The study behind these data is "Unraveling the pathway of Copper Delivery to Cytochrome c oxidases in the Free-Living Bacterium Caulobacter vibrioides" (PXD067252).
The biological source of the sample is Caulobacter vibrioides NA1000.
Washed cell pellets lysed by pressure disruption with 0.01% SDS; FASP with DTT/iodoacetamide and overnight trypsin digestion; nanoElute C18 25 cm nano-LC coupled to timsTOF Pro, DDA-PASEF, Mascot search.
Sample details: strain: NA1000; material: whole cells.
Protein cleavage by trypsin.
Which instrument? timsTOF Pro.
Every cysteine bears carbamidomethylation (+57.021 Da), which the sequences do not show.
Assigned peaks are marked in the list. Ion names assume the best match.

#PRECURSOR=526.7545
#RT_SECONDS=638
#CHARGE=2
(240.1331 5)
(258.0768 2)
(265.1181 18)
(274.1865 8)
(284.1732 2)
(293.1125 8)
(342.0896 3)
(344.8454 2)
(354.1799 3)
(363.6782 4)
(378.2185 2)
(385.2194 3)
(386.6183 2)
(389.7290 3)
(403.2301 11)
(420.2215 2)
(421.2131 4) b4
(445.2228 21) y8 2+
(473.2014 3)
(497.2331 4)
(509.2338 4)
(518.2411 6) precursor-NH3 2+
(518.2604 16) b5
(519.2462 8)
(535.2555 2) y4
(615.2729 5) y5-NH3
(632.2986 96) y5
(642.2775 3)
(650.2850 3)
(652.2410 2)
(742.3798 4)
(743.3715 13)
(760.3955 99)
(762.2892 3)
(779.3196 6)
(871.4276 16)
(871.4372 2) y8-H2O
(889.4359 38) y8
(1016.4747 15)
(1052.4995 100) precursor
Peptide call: YGSIPLCDK
Confidence in the match: favoured
Precursor neutral mass: 1051.494 Da